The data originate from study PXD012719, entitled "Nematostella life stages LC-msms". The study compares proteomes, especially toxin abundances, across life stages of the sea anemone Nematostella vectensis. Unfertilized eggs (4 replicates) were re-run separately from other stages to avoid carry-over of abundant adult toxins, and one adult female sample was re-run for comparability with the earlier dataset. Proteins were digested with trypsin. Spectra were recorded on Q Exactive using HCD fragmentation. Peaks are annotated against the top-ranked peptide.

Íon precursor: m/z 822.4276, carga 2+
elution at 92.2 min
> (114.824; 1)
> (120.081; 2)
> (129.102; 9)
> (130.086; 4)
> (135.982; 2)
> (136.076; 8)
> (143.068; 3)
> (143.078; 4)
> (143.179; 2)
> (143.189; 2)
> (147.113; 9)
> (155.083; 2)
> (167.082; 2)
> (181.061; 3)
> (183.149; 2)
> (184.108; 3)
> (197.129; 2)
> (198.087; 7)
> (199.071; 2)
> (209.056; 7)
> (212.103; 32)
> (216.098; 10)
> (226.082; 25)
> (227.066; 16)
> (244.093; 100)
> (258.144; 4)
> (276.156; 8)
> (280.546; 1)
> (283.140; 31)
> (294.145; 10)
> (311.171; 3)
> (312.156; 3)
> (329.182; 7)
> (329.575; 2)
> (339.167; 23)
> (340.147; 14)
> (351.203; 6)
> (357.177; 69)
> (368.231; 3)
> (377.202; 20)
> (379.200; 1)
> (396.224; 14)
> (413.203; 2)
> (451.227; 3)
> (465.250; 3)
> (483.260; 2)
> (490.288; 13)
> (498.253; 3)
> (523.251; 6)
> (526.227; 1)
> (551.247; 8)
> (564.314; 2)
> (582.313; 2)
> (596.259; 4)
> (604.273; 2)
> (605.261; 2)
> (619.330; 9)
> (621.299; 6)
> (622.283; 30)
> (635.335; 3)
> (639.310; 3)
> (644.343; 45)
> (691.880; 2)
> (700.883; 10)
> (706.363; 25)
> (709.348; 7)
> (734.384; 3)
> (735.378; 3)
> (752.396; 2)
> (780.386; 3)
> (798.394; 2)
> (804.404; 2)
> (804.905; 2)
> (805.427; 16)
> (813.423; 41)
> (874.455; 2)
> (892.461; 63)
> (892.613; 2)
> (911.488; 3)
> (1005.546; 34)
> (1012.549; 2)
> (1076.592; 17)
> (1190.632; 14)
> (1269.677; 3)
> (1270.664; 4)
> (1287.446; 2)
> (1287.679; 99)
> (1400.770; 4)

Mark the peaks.
147.113 = y1 +K, 276.156 = y2 +E, 377.202 = y3 +T, 490.288 = y4 +I, 619.330 = y5 +E, 706.363 = y6 +S, 805.427 = y7 +V, 892.461 = y8 +S, 1005.546 = y9 +L, 1076.592 = y10 +A, 1190.632 = y11 +N, 1287.679 = y12 +P, 644.343 = y12 2+, 1400.770 = y13 +L, 700.883 = y13 2+, 244.093 = b2 +QD, 357.177 = b3 +L, 639.310 = b6 +PNA, 752.396 = b7 +L, 129.102 = y1-H2O, 130.086 = y1-NH3, 258.144 = y2-H2O, 874.455 = y8-H2O, 1269.677 = y12-H2O, 1270.664 = y12-NH3, 635.335 = y12-H2O 2+, 691.880 = y13-H2O 2+, 226.082 = b2-H2O, 227.066 = b2-NH3, 339.167 = b3-H2O, 340.147 = b3-NH3, 551.247 = b5-NH3, 621.299 = b6-H2O, 622.283 = b6-NH3, 734.384 = b7-H2O, 216.098 = a2, 329.182 = a3, 813.423 = p-H2O 2+, 184.108 = internal PN-CO, 212.103 = internal PN, 283.140 = internal PNA, 396.224 = internal LPNA, 483.260 = internal PNALS

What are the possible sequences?
QDLPNALSVSEITEK (prob. 99%)

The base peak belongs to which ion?
m/z 244.093 represents b2, namely the first 2 residues (QD), charge 1+.

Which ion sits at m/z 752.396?
The signal at m/z 752.396 corresponds to b7, namely the first 7 residues (QDLPNAL), charge 1+.